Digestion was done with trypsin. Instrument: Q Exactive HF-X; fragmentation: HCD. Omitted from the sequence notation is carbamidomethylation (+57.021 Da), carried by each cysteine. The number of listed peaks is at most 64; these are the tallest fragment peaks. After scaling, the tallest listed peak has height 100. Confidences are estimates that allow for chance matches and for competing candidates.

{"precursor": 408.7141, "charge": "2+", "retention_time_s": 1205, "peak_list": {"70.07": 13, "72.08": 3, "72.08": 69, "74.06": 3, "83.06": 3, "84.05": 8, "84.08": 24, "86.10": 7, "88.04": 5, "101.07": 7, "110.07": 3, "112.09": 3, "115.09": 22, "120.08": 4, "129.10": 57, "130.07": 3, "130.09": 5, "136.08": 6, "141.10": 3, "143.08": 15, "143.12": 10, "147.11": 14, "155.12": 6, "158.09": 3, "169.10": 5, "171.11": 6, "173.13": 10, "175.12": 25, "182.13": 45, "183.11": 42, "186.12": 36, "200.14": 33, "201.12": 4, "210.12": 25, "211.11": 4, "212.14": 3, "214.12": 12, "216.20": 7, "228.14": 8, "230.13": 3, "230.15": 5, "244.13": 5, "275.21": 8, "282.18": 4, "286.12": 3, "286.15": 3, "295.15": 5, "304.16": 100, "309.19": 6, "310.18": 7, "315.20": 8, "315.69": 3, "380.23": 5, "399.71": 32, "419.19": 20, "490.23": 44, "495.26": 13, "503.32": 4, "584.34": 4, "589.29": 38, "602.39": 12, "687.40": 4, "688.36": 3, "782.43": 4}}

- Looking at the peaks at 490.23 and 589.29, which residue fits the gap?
  Measured gap 99.06 versus residue mass 99.07: a match to valine (V).

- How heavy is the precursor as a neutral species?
  Applying (m/z − 1.00728) × 2 yields 815.414 Da.

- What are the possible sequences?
  QVVADER
Reliability: confident

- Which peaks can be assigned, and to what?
  72.08 imm. V, 84.05 imm. E-H2O, 88.04 imm. D, 101.07 a1, 112.09 imm. R-NH3, 143.12 internal VA-CO, 158.09 y1-NH3, 171.11 internal VA, 175.12 y1, 200.14 a2, 210.12 b2-H2O, 211.11 b2-NH3, 228.14 b2, 286.15 y2-H2O, 295.15 y5^2, 304.16 y2, 309.19 b3-H2O, 310.18 b3-NH3, 380.23 b4-H2O, 399.71 precursor-H2O^2, 419.19 y3, 490.23 y4, 495.26 b5-H2O, 589.29 y5, 688.36 y6

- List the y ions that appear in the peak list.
  y1, y2, y3, y4, y5 and y6.

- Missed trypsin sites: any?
  Zero missed sites.

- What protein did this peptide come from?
  Uncharacterized protein (Esi_0010_0114, D8LC15), residues 132 to 138.

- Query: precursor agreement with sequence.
  Error in ppm: -0.1 (calculated m/z 408.7141).